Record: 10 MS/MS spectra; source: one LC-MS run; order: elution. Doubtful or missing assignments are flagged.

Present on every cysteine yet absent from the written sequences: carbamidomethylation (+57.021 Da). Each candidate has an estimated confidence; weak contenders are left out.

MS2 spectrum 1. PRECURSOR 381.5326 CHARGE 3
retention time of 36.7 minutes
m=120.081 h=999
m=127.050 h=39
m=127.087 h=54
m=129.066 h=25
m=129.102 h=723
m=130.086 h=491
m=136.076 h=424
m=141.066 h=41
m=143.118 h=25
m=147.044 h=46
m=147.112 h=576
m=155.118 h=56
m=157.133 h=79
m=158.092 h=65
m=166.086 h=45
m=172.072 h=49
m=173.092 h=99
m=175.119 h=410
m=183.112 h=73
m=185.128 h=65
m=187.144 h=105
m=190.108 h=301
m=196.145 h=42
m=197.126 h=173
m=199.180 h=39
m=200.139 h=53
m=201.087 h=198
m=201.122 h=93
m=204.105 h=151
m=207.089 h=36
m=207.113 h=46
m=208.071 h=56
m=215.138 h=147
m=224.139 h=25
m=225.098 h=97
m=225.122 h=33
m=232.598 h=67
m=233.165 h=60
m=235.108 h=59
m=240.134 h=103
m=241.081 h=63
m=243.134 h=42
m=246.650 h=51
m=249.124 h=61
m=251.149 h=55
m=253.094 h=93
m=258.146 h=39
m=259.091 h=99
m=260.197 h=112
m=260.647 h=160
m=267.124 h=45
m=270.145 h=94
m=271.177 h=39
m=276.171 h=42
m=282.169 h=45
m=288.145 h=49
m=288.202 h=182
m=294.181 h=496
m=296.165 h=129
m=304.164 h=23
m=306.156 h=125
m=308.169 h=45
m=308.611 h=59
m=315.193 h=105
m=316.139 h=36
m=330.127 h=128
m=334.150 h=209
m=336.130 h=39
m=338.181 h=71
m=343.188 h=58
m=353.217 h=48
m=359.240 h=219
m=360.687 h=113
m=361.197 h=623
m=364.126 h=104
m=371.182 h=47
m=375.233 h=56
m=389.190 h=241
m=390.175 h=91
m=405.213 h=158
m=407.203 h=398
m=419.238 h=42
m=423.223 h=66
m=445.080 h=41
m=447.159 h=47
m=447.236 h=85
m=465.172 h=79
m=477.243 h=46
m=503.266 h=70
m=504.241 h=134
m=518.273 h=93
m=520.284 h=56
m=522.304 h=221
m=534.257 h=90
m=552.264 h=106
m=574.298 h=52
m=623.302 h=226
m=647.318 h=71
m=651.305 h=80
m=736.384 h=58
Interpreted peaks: {"y1 +R": 175.119, "y2 +E": 304.164, "y4 +TE": 534.257, "b2 +KF": 276.171, "b3 +V": 375.233, "b4 +F": 522.304, "y1-NH3": 158.092, "b5-H2O²⁺": 296.165, "imm. F": 120.081}
Peptide call: KFVFSTEER
Confidence: less likely

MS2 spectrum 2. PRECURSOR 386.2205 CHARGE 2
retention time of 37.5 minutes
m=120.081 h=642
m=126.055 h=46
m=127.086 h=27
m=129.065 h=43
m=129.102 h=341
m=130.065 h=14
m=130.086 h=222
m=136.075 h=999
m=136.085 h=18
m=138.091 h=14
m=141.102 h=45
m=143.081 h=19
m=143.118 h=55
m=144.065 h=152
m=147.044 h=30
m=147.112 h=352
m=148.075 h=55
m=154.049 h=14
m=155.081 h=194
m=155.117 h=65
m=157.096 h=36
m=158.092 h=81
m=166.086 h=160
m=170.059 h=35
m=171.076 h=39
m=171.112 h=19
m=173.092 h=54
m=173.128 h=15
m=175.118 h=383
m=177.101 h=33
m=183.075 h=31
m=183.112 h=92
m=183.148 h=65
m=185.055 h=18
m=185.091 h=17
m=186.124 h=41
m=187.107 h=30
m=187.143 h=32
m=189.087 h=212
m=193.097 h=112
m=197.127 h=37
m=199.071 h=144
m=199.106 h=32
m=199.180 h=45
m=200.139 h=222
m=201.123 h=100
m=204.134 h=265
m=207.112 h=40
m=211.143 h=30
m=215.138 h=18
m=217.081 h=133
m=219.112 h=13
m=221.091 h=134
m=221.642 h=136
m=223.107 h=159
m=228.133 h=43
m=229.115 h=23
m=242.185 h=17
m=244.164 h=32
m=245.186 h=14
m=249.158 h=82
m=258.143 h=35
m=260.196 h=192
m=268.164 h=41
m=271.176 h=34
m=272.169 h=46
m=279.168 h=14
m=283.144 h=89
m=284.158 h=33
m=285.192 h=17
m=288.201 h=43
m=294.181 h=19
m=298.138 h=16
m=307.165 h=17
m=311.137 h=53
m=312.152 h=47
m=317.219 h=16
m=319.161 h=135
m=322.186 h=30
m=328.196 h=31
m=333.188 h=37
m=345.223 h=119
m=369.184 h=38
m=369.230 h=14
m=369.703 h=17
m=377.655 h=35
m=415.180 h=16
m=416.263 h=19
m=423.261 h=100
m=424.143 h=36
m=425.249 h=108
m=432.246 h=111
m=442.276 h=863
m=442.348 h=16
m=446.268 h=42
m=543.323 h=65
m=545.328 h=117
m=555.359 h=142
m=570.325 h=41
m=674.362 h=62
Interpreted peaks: {"y1 +R": 175.118, "y2 +L": 288.201, "y3 +G": 345.223, "y4 +P": 442.276, "y4²⁺": 221.642, "y5 +L": 555.359, "b2 +DT": 217.081, "y1-NH3": 158.092, "y2-NH3": 271.176, "y3-NH3": 328.196, "y4-NH3": 425.249, "b2-H2O": 199.071, "b3-H2O": 312.152, "a2": 189.087, "internal LPG": 268.164}
Peptide call: DTLPGLR
Confidence: highly likely
Chemical formula: C33H58N10O11

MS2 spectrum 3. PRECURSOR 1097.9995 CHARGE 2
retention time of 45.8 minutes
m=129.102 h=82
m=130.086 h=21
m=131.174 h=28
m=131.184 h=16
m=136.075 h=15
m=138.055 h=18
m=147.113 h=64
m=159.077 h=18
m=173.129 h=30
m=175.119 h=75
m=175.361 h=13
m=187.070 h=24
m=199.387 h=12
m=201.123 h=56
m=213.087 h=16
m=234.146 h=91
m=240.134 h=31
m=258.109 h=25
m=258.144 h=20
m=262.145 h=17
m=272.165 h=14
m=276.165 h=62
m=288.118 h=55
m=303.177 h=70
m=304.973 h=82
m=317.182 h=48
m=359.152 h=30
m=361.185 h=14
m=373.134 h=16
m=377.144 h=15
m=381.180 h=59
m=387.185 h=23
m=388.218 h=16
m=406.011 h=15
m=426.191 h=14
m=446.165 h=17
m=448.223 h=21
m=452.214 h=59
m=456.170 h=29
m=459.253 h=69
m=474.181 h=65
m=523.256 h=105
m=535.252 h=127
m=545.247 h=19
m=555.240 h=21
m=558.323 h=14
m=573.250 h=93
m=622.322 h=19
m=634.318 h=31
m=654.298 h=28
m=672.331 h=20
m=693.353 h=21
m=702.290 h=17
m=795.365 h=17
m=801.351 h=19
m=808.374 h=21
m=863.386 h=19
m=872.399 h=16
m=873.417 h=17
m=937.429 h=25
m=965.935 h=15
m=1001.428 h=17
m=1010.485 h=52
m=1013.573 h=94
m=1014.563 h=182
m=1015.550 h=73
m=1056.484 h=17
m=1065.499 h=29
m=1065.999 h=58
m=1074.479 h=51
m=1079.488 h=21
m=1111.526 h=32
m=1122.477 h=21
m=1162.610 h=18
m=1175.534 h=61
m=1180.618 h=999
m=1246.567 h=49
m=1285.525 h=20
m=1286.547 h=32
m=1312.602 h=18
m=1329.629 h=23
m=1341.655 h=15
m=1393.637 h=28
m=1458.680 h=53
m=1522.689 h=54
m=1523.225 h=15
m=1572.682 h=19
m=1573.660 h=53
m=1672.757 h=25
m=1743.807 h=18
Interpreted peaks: nothing assigned
Peptide call: unassigned
Several fragments fit a peptide of similar m/z: VTGEADVEFATHEDAVAAM[+15.9949]SK, charge 2, m/z 1097.50; its peaks: y1 147.113, b2 201.123, y2 234.146, b3 258.144, y3 381.180, b4 387.185, y4 452.214, y5 523.256, b6 573.250, y6 622.322, y9 937.429, y11 1175.534, y12 1246.567, y13 1393.637, y14 1522.689, b15 1572.682

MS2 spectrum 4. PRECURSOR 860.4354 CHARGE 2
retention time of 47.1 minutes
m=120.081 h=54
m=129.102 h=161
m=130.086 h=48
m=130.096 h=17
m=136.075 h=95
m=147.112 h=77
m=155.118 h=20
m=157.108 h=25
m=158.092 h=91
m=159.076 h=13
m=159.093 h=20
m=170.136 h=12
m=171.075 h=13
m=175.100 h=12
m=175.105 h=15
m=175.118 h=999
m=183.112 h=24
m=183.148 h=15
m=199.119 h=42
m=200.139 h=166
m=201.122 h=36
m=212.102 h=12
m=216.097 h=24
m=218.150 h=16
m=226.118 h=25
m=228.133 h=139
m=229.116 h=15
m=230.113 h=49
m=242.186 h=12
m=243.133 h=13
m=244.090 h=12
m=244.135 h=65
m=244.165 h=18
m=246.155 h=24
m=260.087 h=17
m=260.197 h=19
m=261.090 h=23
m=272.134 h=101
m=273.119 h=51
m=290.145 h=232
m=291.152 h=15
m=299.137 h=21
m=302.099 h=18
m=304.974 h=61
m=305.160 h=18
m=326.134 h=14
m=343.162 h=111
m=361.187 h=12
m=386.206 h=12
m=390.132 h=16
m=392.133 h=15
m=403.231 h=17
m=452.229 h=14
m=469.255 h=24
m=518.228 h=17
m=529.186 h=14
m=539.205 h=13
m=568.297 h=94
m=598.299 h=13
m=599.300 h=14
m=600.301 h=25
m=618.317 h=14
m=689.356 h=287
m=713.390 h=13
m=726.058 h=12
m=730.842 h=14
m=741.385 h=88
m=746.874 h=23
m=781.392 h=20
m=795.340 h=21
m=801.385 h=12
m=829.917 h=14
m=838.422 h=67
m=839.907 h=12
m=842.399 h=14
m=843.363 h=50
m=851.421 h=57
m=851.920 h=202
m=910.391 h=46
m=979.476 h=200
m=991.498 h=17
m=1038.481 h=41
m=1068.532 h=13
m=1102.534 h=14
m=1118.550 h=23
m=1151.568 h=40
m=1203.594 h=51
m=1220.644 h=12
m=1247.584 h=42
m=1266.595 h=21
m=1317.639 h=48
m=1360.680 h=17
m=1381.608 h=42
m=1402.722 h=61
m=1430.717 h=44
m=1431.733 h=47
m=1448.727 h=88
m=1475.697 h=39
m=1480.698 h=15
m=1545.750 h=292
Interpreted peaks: {"y1 +R": 175.118, "b2 +NL": 228.133, "b3 +D": 343.162, "b6 +IER": 741.385, "b9 +PTY": 1102.534, "b10 +T": 1203.594, "b11 +N": 1317.639, "b12 +L": 1430.717, "y1-H2O": 157.108, "y1-NH3": 158.092, "y2-NH3": 272.134, "y5-NH3": 600.301, "b3-NH3": 326.134, "a2": 200.139, "a6": 713.390, "a12": 1402.722, "parent-NH3²⁺": 851.421, "imm. Y": 136.075, "parent-NH3²⁺+i": 851.920}
Peptide call: NLDIERPTYTNLNR as its M+1 isotope
Confidence: less likely
Lower-ranked matches: KMASDQEQLASKLDR [less likely]
More than one peptide fits the precursor and some of the fragments.

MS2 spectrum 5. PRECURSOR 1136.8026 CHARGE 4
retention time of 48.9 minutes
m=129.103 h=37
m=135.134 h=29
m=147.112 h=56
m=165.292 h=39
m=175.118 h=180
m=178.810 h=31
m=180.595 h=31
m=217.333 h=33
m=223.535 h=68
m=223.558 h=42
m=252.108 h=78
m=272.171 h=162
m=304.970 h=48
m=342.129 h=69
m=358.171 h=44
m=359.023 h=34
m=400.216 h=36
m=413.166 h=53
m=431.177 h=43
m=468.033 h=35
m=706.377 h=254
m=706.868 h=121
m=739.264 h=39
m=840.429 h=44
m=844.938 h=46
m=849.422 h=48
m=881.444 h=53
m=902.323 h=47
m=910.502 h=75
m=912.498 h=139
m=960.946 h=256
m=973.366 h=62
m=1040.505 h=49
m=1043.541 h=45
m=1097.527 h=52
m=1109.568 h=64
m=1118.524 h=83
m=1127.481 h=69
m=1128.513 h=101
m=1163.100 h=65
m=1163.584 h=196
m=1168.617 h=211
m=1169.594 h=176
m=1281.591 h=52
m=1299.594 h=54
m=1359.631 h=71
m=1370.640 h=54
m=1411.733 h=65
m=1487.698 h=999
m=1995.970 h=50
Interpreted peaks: nothing assigned
Peptide call: unassigned

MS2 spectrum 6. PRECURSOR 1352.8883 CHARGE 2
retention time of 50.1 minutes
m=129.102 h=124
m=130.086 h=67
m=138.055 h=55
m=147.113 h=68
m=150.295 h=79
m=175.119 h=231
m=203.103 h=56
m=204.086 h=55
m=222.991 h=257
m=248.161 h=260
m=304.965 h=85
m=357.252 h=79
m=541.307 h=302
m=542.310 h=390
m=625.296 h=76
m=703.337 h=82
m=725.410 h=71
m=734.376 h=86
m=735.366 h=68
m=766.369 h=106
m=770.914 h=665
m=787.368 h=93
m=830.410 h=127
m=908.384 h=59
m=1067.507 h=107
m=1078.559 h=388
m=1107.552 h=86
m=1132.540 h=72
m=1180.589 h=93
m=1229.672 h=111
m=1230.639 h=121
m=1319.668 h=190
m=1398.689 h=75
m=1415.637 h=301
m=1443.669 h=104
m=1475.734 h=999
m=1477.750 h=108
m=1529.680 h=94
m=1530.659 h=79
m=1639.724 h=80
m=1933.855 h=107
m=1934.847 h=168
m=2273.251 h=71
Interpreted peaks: nothing assigned
Peptide call: unknown

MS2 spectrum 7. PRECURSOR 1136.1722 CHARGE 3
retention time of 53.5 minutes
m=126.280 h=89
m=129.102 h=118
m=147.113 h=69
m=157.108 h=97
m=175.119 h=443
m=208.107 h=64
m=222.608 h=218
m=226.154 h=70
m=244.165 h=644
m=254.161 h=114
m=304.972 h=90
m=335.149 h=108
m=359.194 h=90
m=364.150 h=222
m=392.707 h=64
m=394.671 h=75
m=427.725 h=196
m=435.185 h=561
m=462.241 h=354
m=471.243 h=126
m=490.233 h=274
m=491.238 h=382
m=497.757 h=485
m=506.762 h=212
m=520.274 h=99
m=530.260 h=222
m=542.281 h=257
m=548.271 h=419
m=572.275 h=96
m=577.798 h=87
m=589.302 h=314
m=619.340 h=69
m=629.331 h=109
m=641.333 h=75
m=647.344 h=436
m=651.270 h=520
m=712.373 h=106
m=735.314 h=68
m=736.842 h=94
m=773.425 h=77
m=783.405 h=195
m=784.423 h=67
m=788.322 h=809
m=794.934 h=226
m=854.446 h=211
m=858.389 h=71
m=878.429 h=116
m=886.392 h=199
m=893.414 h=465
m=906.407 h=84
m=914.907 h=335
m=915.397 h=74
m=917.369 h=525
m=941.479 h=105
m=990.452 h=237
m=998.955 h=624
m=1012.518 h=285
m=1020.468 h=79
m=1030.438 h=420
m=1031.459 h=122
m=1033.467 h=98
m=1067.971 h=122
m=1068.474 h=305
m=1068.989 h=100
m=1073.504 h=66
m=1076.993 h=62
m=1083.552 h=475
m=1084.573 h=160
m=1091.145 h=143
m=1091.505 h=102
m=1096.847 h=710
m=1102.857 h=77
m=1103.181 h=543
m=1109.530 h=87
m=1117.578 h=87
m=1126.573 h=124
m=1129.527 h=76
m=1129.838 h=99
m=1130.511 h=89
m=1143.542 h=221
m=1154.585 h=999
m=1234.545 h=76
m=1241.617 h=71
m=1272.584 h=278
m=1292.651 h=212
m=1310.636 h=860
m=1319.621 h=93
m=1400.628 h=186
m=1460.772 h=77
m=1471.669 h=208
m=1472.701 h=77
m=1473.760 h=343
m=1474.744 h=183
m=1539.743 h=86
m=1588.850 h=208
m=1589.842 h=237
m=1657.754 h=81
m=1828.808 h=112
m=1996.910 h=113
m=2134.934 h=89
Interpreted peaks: nothing assigned
Peptide call: not identified

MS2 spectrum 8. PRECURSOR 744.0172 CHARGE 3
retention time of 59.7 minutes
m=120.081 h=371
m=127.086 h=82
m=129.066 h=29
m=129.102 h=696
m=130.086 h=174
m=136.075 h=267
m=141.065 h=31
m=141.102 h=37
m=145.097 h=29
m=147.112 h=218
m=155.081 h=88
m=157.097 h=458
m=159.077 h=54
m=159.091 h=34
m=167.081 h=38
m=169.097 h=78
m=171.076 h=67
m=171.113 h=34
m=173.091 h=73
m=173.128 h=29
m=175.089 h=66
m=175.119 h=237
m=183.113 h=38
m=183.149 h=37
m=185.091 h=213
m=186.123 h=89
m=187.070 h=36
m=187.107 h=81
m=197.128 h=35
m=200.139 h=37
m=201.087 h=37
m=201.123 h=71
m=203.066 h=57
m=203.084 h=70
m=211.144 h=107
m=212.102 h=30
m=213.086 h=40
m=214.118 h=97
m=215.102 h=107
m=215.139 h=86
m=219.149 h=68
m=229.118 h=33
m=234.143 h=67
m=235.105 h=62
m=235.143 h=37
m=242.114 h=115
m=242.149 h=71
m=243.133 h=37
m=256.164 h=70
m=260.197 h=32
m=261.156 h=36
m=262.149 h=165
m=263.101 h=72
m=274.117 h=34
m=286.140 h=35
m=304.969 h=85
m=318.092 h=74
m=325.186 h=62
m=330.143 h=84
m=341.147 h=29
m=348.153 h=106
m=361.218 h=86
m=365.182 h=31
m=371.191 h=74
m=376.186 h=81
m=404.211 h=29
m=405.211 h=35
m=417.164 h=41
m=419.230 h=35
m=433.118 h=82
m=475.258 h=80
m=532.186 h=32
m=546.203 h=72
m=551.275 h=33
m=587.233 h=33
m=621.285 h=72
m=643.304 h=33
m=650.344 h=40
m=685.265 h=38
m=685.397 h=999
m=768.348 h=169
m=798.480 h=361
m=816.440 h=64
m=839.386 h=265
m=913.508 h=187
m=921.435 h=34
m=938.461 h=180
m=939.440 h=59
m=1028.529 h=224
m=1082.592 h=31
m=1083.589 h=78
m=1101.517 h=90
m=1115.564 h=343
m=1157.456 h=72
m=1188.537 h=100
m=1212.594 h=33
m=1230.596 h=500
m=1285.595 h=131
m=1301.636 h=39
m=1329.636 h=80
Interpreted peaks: nothing assigned
Peptide call: no reliable match

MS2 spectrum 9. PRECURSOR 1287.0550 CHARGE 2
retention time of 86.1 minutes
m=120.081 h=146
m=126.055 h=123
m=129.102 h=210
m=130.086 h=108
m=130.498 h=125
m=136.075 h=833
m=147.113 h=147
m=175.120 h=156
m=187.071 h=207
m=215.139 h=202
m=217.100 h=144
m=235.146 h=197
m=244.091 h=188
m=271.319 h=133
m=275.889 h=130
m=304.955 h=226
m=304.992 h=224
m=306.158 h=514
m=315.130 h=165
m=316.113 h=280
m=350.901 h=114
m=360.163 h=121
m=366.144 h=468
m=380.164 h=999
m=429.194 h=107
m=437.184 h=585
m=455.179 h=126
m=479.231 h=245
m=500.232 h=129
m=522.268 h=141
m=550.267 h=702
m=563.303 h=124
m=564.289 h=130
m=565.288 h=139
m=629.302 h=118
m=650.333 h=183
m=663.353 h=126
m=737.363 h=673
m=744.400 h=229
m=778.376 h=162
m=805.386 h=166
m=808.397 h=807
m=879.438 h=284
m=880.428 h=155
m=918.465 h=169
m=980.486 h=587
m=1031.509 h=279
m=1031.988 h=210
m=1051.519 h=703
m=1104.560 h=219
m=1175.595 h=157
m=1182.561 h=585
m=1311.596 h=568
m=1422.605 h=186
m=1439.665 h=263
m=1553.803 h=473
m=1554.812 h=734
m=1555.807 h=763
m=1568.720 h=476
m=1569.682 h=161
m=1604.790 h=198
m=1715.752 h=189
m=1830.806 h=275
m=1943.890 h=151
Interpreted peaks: nothing assigned
Peptide call: none found

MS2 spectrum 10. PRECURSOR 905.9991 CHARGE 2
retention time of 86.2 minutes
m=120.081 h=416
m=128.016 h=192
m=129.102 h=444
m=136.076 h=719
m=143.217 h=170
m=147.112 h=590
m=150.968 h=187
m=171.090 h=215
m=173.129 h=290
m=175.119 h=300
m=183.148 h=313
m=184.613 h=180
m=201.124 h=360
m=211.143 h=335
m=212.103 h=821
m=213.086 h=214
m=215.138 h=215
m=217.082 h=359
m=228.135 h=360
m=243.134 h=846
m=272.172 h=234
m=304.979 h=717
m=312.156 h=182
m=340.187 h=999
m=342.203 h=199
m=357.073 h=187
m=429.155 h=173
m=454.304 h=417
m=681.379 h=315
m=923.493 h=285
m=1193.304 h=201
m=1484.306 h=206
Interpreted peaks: nothing assigned
Peptide call: no confident match

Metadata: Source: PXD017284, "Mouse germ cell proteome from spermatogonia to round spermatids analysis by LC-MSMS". Taxonomy: Mus musculus. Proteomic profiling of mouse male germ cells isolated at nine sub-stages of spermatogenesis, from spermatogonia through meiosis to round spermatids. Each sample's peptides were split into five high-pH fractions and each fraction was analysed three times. The sample: material: male germ cells; time: round spermatids; fraction: fraction 1. Cleavage enzyme: trypsin. Spectra were recorded on Q Exactive HF using HCD fragmentation.